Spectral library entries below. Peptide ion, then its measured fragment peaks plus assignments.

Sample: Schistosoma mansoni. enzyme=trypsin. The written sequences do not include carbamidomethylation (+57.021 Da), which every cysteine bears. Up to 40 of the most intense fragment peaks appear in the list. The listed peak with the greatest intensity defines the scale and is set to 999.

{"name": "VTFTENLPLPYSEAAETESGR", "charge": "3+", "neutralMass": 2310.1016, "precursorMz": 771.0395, "mz_array": [159.092, 171.077, 173.128, 175.119, 183.113, 183.149, 185.165, 189.087, 197.129, 199.180, 200.140, 201.124, 211.144, 215.139, 228.134, 229.118, 230.077, 233.128, 244.165, 261.124, 286.104, 301.187, 304.113, 423.189, 549.265, 636.201, 678.302, 716.409, 749.340, 805.411, 820.374, 949.443, 994.506, 1036.435, 1037.459, 1069.519, 1093.560, 1199.519, 1296.560, 1297.573], "intensity_array": [315, 158, 189, 368, 139, 195, 146, 130, 165, 142, 231, 346, 145, 156, 146, 203, 204, 263, 227, 175, 248, 159, 251, 189, 214, 141, 251, 999, 324, 160, 421, 177, 229, 229, 185, 191, 173, 188, 206, 214], "ion": ["", "", "a(2)", "y(1)", "b(2)-H2O", "", "", "", "", "", "", "b(2)", "", "", "", "", "", "", "", "", "", "", "", "", "y(5)", "", "y(6)", "", "y(7)", "b(7)", "y(8)", "", "", "y(10)", "", "", "", "y(11)", "y(12)", "y(12)+i"]}
Confidence: 0.99